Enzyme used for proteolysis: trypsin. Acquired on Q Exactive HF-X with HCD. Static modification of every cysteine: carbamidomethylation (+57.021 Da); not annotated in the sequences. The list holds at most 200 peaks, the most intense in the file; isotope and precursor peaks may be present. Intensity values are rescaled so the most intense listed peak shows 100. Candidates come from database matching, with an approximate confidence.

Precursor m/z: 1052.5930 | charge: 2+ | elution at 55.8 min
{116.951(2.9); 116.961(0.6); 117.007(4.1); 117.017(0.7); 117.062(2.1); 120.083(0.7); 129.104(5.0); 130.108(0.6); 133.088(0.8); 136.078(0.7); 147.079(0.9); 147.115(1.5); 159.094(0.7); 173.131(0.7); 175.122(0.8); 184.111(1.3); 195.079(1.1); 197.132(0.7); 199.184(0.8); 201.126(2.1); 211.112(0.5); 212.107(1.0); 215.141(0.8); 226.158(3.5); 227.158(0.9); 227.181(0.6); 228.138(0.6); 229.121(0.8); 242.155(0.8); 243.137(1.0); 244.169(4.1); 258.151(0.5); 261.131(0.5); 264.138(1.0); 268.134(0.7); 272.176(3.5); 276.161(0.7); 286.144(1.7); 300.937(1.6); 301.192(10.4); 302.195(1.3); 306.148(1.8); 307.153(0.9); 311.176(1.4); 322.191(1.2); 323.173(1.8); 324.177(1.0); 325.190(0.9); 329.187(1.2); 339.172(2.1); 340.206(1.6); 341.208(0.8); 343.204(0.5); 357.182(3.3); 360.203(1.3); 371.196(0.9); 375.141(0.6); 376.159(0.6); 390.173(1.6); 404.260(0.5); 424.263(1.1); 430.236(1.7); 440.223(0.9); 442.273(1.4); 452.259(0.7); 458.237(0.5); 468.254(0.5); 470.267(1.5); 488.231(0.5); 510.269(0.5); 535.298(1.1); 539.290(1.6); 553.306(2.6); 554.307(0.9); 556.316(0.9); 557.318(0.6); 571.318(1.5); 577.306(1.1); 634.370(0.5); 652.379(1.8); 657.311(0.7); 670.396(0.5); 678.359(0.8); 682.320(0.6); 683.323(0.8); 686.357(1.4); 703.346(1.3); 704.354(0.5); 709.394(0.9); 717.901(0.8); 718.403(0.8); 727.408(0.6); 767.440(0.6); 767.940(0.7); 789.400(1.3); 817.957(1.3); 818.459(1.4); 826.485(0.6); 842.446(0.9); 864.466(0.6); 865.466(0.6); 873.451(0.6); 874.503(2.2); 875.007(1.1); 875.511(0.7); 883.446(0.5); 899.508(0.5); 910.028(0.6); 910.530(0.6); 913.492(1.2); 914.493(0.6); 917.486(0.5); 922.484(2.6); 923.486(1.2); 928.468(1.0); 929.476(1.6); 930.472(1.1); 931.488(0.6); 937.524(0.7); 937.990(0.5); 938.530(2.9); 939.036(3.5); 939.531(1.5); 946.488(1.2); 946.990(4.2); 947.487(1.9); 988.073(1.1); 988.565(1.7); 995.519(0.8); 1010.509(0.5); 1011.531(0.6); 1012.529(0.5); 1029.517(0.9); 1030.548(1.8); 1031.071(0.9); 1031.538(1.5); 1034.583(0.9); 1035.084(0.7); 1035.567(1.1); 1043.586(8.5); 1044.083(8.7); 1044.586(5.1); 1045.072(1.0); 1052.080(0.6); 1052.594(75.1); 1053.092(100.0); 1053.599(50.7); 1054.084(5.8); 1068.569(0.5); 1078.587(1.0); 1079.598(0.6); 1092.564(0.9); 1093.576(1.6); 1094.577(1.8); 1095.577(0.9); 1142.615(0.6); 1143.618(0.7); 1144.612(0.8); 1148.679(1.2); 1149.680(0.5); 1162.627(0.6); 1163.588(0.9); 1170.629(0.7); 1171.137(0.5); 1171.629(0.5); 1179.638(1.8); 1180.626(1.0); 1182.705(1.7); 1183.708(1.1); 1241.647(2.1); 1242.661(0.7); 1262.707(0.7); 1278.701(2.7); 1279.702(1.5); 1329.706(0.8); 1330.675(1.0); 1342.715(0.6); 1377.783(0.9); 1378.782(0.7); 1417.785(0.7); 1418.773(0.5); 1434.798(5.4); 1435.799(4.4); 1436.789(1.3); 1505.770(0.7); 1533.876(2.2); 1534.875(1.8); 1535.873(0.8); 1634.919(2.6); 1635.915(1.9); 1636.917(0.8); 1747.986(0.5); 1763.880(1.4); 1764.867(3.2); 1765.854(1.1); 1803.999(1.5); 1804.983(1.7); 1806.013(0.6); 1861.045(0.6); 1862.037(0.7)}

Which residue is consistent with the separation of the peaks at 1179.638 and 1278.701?
A gap of 99.063 fits valine (V), residue mass 99.068.

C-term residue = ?
Residue: lysine (K).

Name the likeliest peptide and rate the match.
1. EVGALTVGVVTRPFTFEGPK | 99%

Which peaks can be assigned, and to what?
120.083 is immonium F | 129.104 is y1-H2O | 130.108 is y1-H2O isotope | 147.115 is y1 | 197.132 is int. LT-H2O | 201.126 is a2 | 211.112 is b2-H2O | 215.141 is int. LT | 226.158 is y2-H2O | 228.138 is int. VGA | 229.121 is b2 | 242.155 is int. GAL | 244.169 is y2 | 258.151 is a3 | 268.134 is b3-H2O | 286.144 is b3 | 301.192 is y3 | 302.195 is y3 isotope | 329.187 is a4 | 339.172 is b4-H2O | 343.204 is int. GALT | 357.182 is b4 | 430.236 is y4 | 442.273 is a5 | 452.259 is b5-H2O | 470.267 is b5 | 553.306 is b6-H2O | 554.307 is b6-H2O isotope | 571.318 is b6 | 577.306 is y5 | 652.379 is b7-H2O | 670.396 is b7 | 678.359 is y6 | 709.394 is b8-H2O | 717.901 is y13^2+ | 718.403 is y13^2+ isotope | 727.408 is b8 | 767.440 is y14^2+ | 767.940 is y14^2+ isotope | 817.957 is y15^2+ | 818.459 is y15^2+ isotope | 826.485 is b9 | 874.503 is y16^2+ | 875.007 is y16^2+ isotope | 875.511 is y16^2+ 2nd isotope | 910.028 is y17^2+ | 910.530 is y17^2+ isotope | 922.484 is y8 | 923.486 is y8 isotope | 938.530 is y18^2+ | 939.036 is y18^2+ isotope | 939.531 is y18^2+ 2nd isotope | 988.073 is y19^2+ | 1043.586 is precursor-H2O^2+ | 1044.083 is precursor-H2O^2+ isotope | 1044.586 is precursor-H2O^2+ 2nd isotope | 1052.594 is precursor^2+ | 1053.092 is precursor^2+ isotope | 1053.599 is precursor^2+ 2nd isotope | 1078.587 is y9 | 1079.598 is y9 isotope | 1179.638 is y10 | 1182.705 is b12 | 1183.708 is b12 isotope | 1278.701 is y11 | 1279.702 is y11 isotope | 1377.783 is y12 | 1378.782 is y12 isotope | 1417.785 is y13-NH3 | 1434.798 is y13 | 1435.799 is y13 isotope | 1533.876 is y14 | 1534.875 is y14 isotope | 1535.873 is y14 2nd isotope | 1634.919 is y15 | 1635.915 is y15 isotope | 1636.917 is y15 2nd isotope | 1747.986 is y16 | 1803.999 is b17
Probably mixed in: LICDVYTPNLQPFTGDPR/2 at m/z 1053.53, with 175.122 is y1 | 227.181 is b2 | 272.176 is y2 | 789.400 is y7 | 1030.548 is y9 | 1241.647 is y11 | 1505.770 is y13